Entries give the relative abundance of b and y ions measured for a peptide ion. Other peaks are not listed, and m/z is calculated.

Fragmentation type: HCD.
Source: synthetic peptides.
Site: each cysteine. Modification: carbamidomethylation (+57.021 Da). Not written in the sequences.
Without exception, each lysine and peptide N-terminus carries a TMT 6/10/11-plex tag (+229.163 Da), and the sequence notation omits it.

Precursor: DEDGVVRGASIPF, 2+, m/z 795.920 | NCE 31
(263.139, 1.000) (y_2)
(345.197, 0.190) (b_1)
(376.223, 0.030) (y_3)
(474.240, 0.110) (b_2)
(500.767, 0.150) (b_7(2+))
(529.277, 0.040) (b_8(2+))
(564.796, 0.050) (b_9(2+))
(589.267, 0.700) (b_3)
(608.312, 0.430) (b_10(2+))
(646.288, 0.030) (b_4)
(664.854, 0.830) (b_11(2+))
(713.380, 0.210) (b_12(2+))
(745.357, 0.140) (b_5)
(747.415, 0.040) (y_7)
(844.425, 0.110) (b_6)
(846.483, 0.030) (y_8)
(945.552, 0.020) (y_9)
(1000.526, 0.020) (b_7)
(1002.573, 0.470) (y_10)
(1117.600, 0.080) (y_11)
(1215.617, 0.050) (b_10)
(1246.643, 0.100) (y_12)
(1328.701, 0.170) (b_11)

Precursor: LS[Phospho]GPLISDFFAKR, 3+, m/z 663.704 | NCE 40
(175.119, 0.250) (y_1)
(266.692, 0.020) (y_2(2+))
(302.211, 0.020) (y_3(2+))
(343.254, 0.200) (b_1)
(375.745, 0.040) (y_4(2+))
(449.279, 1.000) (y_5(2+))
(506.793, 0.030) (y_6(2+))
(510.253, 0.030) (b_2)
(532.377, 0.010) (y_2)
(550.309, 0.060) (y_7(2+))
(567.274, 0.040) (b_3)
(603.414, 0.030) (y_3)
(606.851, 0.030) (y_8(2+))
(663.393, 0.030) (y_9(2+))
(711.919, 0.070) (y_10(2+))
(740.430, 0.170) (y_11(2+))
(750.482, 0.030) (y_4)
(777.411, 0.060) (b_5)
(890.495, 0.020) (b_6)
(897.551, 0.060) (y_5)
(1012.578, 0.090) (y_6)
(1092.554, 0.020) (b_8)
(1099.610, 0.080) (y_7)
(1212.694, 0.040) (y_8)
(1325.778, 0.020) (y_9)

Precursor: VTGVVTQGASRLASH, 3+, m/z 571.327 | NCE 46
(156.077, 0.520) (y_1)
(243.109, 0.130) (y_2)
(314.146, 0.050) (y_3)
(329.239, 0.230) (b_1)
(427.230, 0.030) (y_4)
(430.286, 0.170) (b_2)
(487.308, 1.000) (b_3)
(583.331, 0.020) (y_5)
(586.376, 0.820) (b_4)
(643.375, 0.060) (b_11(2+))
(670.363, 0.040) (y_6)
(685.445, 0.180) (b_5)
(699.917, 0.010) (b_12(2+))
(741.400, 0.030) (y_7)
(786.492, 0.020) (b_6)
(798.422, 0.170) (y_8)
(926.480, 0.050) (y_9)
(1027.528, 0.050) (y_10)
(1126.596, 0.020) (y_11)

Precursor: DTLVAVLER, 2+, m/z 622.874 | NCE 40
(175.119, 0.980) (y_1)
(304.162, 0.060) (y_2)
(345.197, 1.000) (b_1)
(417.246, 0.080) (y_3)
(446.245, 0.190) (b_2)
(516.314, 0.060) (y_4)
(559.329, 0.410) (b_3)
(587.351, 0.120) (y_5)
(658.397, 0.460) (b_4)
(686.420, 0.110) (y_6)
(729.434, 0.740) (b_5)
(799.504, 0.080) (y_7)
(828.503, 0.340) (b_6)
(900.551, 0.260) (y_8)
(941.587, 0.060) (b_7)
(1070.630, 0.060) (b_8)